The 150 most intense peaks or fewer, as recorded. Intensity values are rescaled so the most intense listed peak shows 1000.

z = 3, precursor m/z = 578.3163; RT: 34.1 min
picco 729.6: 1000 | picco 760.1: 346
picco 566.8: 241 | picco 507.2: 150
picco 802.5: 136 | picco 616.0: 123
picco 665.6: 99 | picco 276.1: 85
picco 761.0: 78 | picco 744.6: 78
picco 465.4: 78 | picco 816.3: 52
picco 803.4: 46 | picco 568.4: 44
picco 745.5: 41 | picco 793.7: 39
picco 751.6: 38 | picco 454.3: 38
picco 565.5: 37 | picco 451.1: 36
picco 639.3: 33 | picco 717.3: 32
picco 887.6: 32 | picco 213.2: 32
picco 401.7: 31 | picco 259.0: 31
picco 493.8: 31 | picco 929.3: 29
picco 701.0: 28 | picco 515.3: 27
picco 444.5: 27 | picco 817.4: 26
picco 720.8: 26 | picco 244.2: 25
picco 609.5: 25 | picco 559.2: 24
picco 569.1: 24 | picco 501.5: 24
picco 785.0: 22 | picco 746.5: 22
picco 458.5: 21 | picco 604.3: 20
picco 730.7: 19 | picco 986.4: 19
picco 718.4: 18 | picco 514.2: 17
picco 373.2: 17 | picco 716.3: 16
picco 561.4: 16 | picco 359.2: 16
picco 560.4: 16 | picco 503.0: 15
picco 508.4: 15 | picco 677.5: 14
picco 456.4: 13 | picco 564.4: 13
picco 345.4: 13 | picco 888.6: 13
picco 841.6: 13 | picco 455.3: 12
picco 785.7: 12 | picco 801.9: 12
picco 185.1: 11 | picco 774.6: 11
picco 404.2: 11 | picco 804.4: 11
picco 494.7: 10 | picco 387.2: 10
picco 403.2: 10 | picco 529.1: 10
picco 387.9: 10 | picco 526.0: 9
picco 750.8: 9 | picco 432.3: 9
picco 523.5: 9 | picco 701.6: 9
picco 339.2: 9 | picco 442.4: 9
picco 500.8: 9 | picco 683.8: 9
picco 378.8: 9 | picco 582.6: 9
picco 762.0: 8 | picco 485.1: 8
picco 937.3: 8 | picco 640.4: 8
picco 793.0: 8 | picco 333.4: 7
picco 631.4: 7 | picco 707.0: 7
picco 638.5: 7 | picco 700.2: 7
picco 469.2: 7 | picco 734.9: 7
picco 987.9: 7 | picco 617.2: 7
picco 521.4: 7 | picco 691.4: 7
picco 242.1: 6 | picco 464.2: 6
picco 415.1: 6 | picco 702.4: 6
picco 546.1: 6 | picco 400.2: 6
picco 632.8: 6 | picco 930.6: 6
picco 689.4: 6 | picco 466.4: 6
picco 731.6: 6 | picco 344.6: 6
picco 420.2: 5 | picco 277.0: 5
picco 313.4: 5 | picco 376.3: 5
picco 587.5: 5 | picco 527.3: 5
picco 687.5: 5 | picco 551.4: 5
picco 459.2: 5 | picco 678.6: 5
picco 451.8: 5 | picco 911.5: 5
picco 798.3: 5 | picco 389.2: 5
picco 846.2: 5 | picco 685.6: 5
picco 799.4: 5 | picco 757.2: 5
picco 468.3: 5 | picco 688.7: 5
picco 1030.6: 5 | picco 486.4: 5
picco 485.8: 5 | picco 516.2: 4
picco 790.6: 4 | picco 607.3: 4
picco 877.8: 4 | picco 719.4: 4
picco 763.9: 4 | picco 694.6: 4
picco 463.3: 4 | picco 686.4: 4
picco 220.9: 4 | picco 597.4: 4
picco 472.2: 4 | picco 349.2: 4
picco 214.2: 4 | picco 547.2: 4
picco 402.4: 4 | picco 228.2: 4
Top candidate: FQGAVTNKPLGVTSWK - 99%
Chemical formula: C80H125N21O22 | Error: -2.2 ppm | Matched intensity: 35% | Organism: Verticillium longisporum | Order not fixed by the main ion series: F1-Q2, G3-A4, N7-K8, P9-K16
Annotated peaks: b2-NH3 = 259.0, b2 = 276.1, y8++ = 444.5, y10++ = 565.5, b6 = 604.3, y11++ = 616.0, y12++ = 665.6, y14++ = 729.6, y8 = 887.6, y8 isotope = 888.6

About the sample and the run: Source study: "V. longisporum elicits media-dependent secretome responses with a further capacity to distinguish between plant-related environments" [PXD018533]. The sample material stems from Verticillium longisporum. Recorded for this sample: strain: Vl43; material: culture supernatant (exoproteome); medium: simulated xylem medium; time: 4 days in test medium after 4 days pre-culture. Digestion enzyme: trypsin. Which instrument and fragmentation? LTQ Orbitrap Velos and CID. Fragment masses are of low resolution, good to about 0.5 m/z.